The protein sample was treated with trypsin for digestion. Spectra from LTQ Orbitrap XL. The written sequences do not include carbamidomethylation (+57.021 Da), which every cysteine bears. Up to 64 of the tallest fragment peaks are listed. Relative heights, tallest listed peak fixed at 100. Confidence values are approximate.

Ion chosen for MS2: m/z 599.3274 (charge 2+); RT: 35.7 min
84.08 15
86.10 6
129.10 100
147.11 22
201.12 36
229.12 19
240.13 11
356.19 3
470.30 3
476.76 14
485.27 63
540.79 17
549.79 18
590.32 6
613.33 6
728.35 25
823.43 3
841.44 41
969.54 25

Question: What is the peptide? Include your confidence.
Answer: VEKLDEHTVK
How sure: 99%

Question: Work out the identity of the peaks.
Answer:
  147.11 y1
  613.33 y5
  728.35 y6
  841.44 y7
  969.54 y8
  485.27 y8 2+
  549.79 y9 2+
  229.12 b2
  470.30 b4
  129.10 y1-H2O
  823.43 y7-H2O
  476.76 y8-NH3 2+
  540.79 y9-H2O 2+
  201.12 a2
  590.32 prec-H2O 2+
  84.08 Imm-K-NH3
  86.10 Imm-L/I

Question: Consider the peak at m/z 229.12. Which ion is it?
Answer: The ion at m/z 229.12 is b2, corresponding to the first 2 residues (VE), charge 1+.